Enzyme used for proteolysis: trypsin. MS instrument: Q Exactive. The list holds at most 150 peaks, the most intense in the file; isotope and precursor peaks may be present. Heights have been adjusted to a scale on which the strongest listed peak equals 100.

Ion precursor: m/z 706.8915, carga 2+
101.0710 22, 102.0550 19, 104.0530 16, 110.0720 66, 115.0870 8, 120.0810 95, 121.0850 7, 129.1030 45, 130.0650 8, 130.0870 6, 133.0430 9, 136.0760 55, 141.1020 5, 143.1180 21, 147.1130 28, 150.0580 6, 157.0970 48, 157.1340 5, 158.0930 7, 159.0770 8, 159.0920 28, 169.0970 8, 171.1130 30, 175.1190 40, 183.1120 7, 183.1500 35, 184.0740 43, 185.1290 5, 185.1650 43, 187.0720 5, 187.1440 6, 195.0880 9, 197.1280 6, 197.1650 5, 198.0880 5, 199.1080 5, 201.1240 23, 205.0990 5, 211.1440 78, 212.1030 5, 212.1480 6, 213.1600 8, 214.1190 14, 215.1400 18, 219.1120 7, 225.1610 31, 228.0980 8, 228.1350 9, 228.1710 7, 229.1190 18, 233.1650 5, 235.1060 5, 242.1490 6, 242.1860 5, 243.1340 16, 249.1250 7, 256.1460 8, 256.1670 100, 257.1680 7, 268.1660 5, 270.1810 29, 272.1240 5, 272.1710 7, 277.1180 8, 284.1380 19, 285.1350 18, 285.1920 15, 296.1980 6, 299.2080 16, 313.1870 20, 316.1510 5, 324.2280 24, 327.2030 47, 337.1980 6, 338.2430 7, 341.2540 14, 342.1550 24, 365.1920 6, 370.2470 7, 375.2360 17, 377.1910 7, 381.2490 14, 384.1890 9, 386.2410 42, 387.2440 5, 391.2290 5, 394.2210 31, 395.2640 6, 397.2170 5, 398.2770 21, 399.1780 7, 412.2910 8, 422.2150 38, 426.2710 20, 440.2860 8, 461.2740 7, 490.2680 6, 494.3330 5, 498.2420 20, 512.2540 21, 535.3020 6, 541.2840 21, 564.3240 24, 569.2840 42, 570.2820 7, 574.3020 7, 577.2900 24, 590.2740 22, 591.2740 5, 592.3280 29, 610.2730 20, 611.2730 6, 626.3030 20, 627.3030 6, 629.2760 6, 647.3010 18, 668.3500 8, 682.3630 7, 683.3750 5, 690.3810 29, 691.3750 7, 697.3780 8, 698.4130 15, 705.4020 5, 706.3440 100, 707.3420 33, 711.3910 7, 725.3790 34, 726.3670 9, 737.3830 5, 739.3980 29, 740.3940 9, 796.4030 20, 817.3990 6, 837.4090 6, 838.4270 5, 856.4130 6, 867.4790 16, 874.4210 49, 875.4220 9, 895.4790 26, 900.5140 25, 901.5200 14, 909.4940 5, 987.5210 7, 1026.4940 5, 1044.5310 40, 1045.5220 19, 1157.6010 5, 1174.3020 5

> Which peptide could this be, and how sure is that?
VGVIGLGGLGHFGVM
Est. probability: 99%

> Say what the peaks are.
150.0580 -> y1, 249.1250 -> y2, 590.2740 -> y5, 647.3010 -> y6, 817.3990 -> y8, 874.4210 -> y9, 987.5210 -> y10, 1044.5310 -> y11, 1157.6010 -> y12, 157.0970 -> b2, 256.1670 -> b3, 426.2710 -> b5, 129.1030 -> a2, 228.1710 -> a3, 398.2770 -> a5, 228.1350 -> internal-GLG, 270.1810 -> internal-GVI, 327.2030 -> internal-GVIG, 342.1550 -> internal-GHF, 365.1920 -> internal-GLGH, 399.1780 -> internal-GHFG, 104.0530 -> M immonium, 110.0720 -> H immonium, 120.0810 -> F immonium, 121.0850 -> F immonium isotope, 257.1680 -> b3 isotope, 591.2740 -> y5 isotope, 875.4220 -> y9 isotope

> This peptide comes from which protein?
alcohol dehydrogenase (NADP(+)) (NCU08402, Q7SC51), residues 191 to 205.